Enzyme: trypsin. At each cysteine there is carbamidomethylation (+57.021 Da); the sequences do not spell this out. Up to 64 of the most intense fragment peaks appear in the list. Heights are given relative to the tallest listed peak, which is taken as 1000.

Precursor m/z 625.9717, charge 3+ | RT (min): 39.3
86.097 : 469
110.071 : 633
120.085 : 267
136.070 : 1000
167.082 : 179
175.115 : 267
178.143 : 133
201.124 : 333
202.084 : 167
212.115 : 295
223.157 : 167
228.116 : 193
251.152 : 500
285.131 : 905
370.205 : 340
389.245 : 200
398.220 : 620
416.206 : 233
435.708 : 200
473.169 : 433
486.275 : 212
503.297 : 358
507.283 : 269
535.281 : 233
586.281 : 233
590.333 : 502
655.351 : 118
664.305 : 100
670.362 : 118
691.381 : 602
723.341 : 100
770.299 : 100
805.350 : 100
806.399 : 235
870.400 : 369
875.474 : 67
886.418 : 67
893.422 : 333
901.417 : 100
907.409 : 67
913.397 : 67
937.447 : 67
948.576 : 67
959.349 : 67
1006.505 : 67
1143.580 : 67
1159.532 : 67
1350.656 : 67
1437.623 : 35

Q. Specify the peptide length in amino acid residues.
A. 16 residues.

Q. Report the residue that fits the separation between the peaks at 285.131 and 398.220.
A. The match is leucine or isoleucine (L/I): gap 113.089, residue mass 113.084.

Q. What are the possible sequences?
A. FHLHYGDLSDTSNLTR (99%)

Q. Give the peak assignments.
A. 86.097 is imm. L/I | 110.071 is imm. H | 120.085 is a1 | 175.115 is y1 | 201.124 is internal-LS | 202.084 is internal-SN | 223.157 is internal-HL-CO | 251.152 is internal-HL | 285.131 is b2 | 389.245 is y3 | 398.220 is b3 | 435.708 is b7++ | 486.275 is y4-NH3 | 503.297 is y4 | 507.283 is a4 | 535.281 is b4 | 590.333 is y5 | 691.381 is y6 | 806.399 is y7 | 870.400 is b7 | 893.422 is y8 | 1006.505 is y9

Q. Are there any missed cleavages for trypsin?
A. No missed cleavages.